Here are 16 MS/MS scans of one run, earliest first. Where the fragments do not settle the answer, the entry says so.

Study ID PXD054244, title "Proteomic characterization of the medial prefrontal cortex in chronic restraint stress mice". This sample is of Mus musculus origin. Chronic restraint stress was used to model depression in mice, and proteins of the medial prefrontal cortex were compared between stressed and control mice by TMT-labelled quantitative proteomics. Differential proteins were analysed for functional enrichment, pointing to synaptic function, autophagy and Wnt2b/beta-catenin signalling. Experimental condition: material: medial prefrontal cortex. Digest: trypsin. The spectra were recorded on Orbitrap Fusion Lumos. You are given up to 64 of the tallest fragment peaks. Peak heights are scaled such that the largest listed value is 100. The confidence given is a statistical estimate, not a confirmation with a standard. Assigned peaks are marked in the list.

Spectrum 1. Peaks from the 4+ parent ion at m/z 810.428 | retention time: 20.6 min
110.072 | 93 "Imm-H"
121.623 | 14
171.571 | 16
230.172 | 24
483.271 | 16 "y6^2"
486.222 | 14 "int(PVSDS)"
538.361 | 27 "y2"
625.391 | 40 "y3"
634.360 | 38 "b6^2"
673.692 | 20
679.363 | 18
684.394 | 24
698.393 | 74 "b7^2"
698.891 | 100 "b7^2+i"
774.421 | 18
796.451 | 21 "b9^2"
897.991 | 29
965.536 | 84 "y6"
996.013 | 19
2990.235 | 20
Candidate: (tmtpro)-GK(tmtpro)ESQEQPVSDSHQQPNESSK(tmtpro)
How sure: strong, 90%

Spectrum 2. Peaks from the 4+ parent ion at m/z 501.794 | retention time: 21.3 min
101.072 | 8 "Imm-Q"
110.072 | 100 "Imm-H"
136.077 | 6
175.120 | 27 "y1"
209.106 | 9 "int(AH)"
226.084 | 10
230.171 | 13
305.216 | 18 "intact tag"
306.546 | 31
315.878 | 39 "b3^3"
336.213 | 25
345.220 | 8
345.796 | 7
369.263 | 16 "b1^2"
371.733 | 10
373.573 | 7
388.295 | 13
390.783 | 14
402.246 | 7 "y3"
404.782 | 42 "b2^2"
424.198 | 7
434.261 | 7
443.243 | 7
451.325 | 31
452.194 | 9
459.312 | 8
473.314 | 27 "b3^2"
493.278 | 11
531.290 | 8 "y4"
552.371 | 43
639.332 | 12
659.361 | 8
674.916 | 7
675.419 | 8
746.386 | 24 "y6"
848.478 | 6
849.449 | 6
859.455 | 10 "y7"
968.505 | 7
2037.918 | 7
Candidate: (tmtpro)-K(tmtpro)AHAELSQEVQR
How sure: very strong, 99%

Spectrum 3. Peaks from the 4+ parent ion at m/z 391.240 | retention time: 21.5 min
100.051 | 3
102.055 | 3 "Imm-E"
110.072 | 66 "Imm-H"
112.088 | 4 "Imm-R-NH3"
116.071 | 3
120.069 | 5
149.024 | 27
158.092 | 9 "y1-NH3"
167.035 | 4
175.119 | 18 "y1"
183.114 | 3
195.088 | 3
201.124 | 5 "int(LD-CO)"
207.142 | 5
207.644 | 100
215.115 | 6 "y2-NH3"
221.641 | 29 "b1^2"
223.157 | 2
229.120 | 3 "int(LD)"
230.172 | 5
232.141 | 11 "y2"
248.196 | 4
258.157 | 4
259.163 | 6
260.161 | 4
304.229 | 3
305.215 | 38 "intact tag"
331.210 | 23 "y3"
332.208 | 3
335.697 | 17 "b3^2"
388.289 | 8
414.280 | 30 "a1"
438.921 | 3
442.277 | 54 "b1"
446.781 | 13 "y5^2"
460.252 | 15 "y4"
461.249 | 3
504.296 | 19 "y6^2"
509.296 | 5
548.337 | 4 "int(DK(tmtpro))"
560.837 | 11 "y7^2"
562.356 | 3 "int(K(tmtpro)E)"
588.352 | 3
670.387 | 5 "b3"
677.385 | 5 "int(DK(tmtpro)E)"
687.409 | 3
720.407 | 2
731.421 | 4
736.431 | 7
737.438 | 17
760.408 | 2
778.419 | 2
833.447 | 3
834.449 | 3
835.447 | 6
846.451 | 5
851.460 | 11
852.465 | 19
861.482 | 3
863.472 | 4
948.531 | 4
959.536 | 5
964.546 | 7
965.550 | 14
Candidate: (tmtpro)-HLDK(tmtpro)EVGR
How sure: very strong, 99%

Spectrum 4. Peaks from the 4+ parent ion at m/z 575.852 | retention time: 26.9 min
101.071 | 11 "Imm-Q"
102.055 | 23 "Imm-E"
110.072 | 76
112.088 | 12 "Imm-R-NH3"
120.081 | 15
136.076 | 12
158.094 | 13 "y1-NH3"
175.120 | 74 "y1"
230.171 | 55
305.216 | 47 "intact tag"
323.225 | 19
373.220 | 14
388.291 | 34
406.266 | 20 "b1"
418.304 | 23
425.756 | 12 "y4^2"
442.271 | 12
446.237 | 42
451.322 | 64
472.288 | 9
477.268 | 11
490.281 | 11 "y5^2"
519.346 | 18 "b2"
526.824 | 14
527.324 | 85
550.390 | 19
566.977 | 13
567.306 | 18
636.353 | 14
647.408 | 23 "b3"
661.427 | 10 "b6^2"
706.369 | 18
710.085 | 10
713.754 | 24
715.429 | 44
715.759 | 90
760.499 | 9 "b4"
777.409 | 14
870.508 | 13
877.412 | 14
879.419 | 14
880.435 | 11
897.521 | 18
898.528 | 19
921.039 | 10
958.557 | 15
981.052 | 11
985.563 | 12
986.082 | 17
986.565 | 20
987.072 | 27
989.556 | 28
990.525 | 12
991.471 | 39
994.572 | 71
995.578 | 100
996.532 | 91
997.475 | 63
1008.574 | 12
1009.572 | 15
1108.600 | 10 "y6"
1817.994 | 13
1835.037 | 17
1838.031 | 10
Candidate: (tmtpro)-TLQLK(tmtpro)EEENK(tmtpro)R
How sure: strong, 90%

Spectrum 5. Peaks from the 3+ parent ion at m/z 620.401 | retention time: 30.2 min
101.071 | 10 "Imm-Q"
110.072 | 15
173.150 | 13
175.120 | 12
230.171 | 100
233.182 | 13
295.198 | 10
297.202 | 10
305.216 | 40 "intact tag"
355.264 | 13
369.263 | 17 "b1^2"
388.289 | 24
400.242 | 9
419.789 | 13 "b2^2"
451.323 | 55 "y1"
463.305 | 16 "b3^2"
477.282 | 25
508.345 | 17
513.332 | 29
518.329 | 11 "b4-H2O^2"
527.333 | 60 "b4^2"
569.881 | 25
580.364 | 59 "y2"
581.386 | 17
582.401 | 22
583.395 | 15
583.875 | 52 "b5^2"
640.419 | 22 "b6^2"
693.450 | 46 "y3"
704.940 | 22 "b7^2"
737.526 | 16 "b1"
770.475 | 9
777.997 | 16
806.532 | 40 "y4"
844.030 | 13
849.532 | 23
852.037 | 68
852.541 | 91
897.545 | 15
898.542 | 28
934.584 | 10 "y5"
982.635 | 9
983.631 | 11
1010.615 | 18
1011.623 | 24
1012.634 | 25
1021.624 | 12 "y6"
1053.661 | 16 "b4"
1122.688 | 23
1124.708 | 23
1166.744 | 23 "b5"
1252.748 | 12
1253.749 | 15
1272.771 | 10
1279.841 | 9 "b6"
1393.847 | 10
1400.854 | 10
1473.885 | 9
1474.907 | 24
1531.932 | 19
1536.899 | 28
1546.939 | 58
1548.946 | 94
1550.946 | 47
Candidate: (tmtpro)-K(tmtpro)TSQLLEK(tmtpro)
How sure: very strong, 99%

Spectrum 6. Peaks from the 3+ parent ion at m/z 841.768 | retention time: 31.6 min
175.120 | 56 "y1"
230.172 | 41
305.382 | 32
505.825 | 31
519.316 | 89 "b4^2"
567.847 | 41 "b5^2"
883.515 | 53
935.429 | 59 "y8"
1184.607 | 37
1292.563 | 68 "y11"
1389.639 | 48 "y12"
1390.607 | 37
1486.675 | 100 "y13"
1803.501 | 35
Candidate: (tmtpro)-GK(tmtpro)NEPPPMESPFQGEDR
How sure: strong, 90%

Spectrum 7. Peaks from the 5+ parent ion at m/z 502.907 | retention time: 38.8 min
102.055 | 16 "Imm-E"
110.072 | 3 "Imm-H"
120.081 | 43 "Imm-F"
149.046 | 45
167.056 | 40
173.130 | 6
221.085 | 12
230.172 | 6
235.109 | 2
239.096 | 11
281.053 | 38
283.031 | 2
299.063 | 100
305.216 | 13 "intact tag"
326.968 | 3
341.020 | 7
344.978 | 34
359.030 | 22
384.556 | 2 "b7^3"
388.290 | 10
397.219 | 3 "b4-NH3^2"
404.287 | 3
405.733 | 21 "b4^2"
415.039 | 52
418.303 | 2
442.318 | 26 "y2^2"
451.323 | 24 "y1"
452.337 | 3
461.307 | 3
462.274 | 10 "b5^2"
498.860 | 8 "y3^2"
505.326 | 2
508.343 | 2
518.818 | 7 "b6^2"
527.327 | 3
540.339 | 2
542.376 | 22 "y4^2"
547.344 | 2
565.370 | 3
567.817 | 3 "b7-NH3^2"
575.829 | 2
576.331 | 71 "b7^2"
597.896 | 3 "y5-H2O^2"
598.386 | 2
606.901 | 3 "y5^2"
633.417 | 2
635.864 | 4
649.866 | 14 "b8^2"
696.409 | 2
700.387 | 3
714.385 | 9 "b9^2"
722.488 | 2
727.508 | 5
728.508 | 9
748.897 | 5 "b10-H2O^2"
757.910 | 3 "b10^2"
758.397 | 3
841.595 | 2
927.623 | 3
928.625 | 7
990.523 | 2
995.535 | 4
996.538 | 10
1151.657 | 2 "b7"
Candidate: (tmtpro)-HRPDLLDFESLK(tmtpro)K(tmtpro)
How sure: very strong, 99%

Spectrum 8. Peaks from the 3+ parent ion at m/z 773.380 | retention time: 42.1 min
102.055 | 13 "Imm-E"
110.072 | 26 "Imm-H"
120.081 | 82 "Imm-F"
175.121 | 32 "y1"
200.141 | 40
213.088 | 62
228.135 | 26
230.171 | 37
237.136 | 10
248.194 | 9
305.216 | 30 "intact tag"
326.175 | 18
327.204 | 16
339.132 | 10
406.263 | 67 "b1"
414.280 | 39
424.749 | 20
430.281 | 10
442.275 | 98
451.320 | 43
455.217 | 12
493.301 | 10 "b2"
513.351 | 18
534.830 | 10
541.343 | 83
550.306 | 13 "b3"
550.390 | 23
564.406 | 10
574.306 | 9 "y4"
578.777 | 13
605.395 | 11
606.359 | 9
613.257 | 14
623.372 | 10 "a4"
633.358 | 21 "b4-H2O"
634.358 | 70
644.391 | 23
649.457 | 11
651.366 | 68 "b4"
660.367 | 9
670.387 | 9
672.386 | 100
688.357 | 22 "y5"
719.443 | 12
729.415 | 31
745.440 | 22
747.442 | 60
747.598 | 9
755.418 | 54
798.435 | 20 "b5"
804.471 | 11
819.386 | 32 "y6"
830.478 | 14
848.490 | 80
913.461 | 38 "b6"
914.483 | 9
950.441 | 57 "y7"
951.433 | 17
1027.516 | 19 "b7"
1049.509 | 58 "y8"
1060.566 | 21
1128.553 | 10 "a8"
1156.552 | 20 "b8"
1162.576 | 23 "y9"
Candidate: (tmtpro)-TSGTFDNEIVMMNHVYR
How sure: very strong, 99%

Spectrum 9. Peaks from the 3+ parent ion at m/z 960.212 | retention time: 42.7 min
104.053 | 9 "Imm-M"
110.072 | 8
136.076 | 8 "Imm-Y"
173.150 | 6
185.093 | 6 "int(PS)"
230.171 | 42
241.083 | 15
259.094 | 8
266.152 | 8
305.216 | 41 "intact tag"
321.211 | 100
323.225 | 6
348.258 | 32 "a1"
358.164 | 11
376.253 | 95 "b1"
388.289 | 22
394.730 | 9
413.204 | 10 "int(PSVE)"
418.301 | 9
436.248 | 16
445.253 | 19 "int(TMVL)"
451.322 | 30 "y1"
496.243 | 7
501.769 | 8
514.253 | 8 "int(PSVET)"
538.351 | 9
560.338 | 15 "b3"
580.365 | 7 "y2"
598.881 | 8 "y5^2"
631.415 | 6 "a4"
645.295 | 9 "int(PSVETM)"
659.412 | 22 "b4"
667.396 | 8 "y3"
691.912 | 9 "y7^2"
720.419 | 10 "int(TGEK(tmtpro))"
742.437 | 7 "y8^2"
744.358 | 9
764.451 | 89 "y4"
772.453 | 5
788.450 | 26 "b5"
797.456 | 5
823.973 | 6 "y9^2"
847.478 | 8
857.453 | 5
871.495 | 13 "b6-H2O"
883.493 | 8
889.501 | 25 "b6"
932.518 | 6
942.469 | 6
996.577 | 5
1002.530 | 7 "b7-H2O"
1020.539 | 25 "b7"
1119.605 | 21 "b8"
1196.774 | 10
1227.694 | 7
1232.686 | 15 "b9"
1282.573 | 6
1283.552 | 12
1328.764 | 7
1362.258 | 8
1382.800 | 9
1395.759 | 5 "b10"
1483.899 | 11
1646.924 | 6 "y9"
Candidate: (tmtpro)-APSVETMVLYTGEK(tmtpro)PSEK(tmtpro)
How sure: very strong, 99%

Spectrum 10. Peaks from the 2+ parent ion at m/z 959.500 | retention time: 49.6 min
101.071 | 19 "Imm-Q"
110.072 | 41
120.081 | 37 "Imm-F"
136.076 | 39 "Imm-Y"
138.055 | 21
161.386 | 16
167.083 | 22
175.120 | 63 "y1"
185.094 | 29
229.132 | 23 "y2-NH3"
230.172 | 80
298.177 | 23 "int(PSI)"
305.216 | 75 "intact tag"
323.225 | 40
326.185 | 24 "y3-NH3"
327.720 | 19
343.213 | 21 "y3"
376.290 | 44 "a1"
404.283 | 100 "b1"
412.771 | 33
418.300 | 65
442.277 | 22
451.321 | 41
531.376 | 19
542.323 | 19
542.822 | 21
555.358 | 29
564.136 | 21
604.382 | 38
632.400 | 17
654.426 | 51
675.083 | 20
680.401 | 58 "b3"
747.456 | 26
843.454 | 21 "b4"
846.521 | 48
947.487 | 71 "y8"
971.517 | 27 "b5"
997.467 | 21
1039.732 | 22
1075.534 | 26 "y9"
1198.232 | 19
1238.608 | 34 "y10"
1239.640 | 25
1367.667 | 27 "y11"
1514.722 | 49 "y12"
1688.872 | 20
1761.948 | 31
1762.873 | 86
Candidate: (tmtpro)-VFEYQPSIFC(cam)PAR
How sure: very strong, 99%

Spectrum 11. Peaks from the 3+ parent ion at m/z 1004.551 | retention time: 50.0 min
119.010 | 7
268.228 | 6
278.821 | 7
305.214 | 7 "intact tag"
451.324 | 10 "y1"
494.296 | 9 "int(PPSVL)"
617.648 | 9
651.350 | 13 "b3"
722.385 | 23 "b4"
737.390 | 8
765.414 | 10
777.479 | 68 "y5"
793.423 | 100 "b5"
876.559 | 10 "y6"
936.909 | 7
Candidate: (tmtpro)-VC(cam)SAAPPSVLNETGFSLTVPASAK(tmtpro)
How sure: strong, 90%

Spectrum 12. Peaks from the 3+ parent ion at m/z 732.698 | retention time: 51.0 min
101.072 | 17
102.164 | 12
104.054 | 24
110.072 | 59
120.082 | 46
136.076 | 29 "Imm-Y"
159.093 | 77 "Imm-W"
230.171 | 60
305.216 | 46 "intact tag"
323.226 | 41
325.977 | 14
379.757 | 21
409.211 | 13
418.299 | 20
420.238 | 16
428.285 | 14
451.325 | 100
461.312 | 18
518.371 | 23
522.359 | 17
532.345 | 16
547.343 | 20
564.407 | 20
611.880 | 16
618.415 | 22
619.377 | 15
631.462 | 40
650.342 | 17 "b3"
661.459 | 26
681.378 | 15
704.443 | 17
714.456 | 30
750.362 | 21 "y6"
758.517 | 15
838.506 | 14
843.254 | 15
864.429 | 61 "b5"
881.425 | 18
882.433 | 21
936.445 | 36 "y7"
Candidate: (tmtpro)-EDTVDPWLWSNNYPR
How sure: strong, 90%

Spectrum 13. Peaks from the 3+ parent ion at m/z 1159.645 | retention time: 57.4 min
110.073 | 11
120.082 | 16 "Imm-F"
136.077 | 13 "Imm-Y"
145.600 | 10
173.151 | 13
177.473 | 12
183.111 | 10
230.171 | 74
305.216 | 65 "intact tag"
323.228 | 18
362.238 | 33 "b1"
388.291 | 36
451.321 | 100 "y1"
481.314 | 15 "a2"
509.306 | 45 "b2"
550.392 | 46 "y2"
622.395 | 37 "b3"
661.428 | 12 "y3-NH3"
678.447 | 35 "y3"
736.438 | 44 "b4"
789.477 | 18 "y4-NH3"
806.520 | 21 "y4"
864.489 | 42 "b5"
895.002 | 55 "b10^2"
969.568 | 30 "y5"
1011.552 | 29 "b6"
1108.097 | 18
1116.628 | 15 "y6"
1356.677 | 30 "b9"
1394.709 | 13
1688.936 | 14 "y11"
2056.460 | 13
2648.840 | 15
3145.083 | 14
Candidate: (tmtpro)-GFLNQFTEDK(tmtpro)PTLNFFYQQVK(tmtpro)
How sure: very strong, 99%

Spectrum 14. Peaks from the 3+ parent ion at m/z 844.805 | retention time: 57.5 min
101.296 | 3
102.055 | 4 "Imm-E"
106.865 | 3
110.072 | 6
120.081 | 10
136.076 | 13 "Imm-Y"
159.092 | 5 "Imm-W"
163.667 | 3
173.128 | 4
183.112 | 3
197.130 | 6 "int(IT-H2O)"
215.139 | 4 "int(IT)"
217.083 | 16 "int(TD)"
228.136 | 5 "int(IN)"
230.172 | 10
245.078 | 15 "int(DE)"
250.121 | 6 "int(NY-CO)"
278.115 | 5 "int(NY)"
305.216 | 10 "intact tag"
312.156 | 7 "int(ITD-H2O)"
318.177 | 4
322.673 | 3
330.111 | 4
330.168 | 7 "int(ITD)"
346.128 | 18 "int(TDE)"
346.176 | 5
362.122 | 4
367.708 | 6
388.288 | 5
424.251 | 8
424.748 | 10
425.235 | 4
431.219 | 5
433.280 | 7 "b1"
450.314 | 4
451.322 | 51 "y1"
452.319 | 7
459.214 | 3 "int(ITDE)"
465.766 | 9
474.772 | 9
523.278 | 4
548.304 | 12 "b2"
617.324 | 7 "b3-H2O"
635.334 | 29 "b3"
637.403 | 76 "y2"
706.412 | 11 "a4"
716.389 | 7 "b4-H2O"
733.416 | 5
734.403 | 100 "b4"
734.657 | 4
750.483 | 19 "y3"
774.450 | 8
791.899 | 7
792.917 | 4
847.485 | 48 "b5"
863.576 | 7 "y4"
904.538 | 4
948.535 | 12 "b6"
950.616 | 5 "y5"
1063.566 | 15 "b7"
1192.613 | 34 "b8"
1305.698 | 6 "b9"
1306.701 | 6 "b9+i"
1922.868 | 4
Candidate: (tmtpro)-QDSVITDEINYSLIWK(tmtpro)
How sure: very strong, 99%

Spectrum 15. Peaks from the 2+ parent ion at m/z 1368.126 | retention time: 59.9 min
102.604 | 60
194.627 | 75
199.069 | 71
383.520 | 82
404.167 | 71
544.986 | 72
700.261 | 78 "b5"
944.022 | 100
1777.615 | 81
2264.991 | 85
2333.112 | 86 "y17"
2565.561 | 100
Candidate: (ac)-C(cam)SLC(cam)HC(cam)PGATIGC(cam)DVK(tmtpro)TC(cam)HR
How sure: weak, 60%

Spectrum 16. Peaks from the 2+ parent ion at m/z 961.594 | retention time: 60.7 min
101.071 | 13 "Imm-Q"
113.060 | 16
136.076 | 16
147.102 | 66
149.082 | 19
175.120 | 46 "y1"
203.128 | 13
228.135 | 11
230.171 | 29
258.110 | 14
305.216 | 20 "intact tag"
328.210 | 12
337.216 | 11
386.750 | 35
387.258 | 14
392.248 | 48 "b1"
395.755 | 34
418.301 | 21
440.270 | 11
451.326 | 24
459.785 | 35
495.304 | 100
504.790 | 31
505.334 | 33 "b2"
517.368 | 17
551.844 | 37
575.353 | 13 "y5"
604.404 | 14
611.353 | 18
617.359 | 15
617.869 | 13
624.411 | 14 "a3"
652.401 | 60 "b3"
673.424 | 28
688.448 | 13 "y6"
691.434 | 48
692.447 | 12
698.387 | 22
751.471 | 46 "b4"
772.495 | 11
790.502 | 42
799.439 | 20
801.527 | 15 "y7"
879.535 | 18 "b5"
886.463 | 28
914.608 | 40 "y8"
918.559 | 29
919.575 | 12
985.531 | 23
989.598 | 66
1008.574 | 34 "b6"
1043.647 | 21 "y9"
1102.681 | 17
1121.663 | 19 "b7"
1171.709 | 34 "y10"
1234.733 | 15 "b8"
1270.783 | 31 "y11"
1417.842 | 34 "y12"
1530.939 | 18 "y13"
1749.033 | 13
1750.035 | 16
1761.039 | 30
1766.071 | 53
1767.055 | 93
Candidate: (tmtpro)-SLFVQELLLSTLVR
How sure: very strong, 99%